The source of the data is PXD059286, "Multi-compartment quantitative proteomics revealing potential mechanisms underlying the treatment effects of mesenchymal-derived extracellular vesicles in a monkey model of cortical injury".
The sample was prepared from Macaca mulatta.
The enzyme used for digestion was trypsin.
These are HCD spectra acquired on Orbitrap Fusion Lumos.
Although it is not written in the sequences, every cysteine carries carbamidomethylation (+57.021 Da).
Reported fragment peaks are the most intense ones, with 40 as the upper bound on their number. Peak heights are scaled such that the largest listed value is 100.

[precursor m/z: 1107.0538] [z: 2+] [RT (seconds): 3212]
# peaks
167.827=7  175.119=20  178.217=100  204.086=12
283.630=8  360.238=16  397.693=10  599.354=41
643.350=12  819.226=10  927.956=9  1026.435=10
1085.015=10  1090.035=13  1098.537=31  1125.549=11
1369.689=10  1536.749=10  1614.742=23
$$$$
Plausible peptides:
#1 IRITDNMFCAGYKPGEGKR | fairly high, 90%
Modified residues: only the fixed ones
Theoretical neutral mass: 2212.0881 Da
Precursor error: +2.2 ppm
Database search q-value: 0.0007
Neutral mass: 2212.093 Da
Order taken from the database: I1-D5, N6-M7, F8-K13, P14-E16, G17-K18
Matched peaks: 175.119 y1 | 360.238 y3 | 599.354 b5 | 643.350 y6 | 1098.537 precursor-NH3^2 | 1369.689 y12 | 1614.742 y14